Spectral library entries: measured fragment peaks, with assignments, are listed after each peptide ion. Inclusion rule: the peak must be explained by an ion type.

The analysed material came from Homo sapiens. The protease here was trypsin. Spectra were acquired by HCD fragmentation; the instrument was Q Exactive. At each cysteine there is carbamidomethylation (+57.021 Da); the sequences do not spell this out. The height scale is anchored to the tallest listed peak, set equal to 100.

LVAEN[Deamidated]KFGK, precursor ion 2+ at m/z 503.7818
102.055 = 12 [Imm-E] / 120.081 = 16 [Imm-F] / 129.102 = 55 [y1-H2O+] / 130.086 = 17 [y1-NH3+] / 147.112 = 25 [y1+] / 185.165 = 100 [a2+] / 186.123 = 4 [y2-H2O+] / 187.107 = 15 [y2-NH3+]
213.159 = 33 [b2+] / 244.129 = 17 [int(N[Deamidated]K)] / 284.196 = 4 [b3+] / 351.202 = 22 [y3+] / 447.239 = 3 [y8++] / 479.297 = 21 [y4+] / 594.323 = 25 [y5+] / 705.356 = 4 [y6-H2O+]
723.364 = 18 [y6+] / 776.394 = 8 [y7-H2O+] / 794.402 = 83 [y7+] / 893.471 = 14 [y8+]
Posterior probability: 99%